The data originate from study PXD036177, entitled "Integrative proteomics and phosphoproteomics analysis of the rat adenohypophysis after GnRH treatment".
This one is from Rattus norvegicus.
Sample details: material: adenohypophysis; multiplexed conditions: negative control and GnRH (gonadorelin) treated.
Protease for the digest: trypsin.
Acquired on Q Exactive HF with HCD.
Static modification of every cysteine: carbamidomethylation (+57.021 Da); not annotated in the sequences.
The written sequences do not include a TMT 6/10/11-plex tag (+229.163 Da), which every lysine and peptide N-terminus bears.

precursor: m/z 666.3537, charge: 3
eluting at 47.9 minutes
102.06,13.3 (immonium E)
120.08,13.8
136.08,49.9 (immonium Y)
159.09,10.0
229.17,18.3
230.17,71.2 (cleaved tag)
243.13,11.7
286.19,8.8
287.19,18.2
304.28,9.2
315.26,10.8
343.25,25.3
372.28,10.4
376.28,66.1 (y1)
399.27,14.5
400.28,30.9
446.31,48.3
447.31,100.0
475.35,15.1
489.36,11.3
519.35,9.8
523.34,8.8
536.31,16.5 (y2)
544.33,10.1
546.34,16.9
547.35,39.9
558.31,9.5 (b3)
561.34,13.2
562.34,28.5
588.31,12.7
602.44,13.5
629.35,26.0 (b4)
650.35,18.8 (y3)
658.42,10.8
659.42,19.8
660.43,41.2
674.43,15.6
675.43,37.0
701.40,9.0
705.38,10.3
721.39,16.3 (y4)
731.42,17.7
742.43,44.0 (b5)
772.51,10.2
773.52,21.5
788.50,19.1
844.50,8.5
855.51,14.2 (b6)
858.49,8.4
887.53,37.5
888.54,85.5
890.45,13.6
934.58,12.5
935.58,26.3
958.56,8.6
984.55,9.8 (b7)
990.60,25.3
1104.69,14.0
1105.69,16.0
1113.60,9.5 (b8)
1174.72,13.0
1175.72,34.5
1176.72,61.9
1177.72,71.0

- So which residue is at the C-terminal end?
  Lysine, K.

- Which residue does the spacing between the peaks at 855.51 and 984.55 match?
  The spacing comes out at 129.04. That corresponds to glutamate (E), residue mass 129.04.

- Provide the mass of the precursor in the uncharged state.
  Take the m/z, subtract 1.00728, multiply what remains by 3, and you get 1996.039 Da.

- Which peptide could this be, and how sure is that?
  NVDAILEEYANCK 99%

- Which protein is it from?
  Mortality factor 4-like protein 2 (Morf4l2, Q6QI89), residues 154 to 166.

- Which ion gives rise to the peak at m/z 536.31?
  The peak at m/z 536.31 comes from y2, that is, the last 2 residues (CK), charge 1+.

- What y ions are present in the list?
  y1, y2, y3 and y4.

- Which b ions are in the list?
  b3, b4, b5, b6, b7 and b8.